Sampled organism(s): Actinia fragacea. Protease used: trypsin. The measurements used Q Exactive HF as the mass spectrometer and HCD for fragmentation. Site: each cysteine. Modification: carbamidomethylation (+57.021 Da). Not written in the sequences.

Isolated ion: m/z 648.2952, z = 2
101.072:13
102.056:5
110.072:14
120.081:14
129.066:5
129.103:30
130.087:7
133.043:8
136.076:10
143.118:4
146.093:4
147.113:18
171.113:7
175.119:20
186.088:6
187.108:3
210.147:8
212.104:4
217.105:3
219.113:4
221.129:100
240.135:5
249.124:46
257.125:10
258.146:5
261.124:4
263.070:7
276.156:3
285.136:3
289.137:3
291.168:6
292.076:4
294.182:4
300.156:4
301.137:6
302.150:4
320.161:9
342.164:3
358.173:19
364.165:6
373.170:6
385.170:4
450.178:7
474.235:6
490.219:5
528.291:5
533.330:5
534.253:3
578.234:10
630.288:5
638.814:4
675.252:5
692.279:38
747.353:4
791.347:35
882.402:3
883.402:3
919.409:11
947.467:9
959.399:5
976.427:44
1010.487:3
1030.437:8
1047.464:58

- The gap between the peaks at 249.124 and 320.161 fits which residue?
  The interval measures 71.037 and matches alanine (A), residue mass 71.037.

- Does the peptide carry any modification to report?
  No reportable modification.

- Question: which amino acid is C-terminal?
  Arginine, i.e. R.

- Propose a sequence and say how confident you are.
  TFAGQVNQCDR [99%]

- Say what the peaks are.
  a(2) (221.129), y(9) (1047.464), b(2) (249.124), y(8) (976.427), y(5) (692.279), y(6) (791.347), y(1) (175.119), imm F (120.081), imm Q (101.072), y(7) (919.409), y(4) (578.234), internal AGQ (257.125), b(3) (320.161), y(9)-NH3 (1030.437), imm C(cam) (133.043), y(3) (450.178), internal GQ (186.088), internal AG (129.066), y(8)-NH3 (959.399), y(5)-NH3 (675.252), internal FA (219.113), b(3)-H2O (302.150)

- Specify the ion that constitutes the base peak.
  At m/z 221.129: a(2), corresponding to the first 2 residues (TF), charge 1+, minus CO.

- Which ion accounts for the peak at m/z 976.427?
  You are looking at y(8) at m/z 976.427, which corresponds to the last 8 residues (GQVNQCDR), charge 1+.

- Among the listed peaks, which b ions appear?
  b2 and b3.

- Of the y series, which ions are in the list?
  y1, y3, y4, y5, y6, y7, y8 and y9.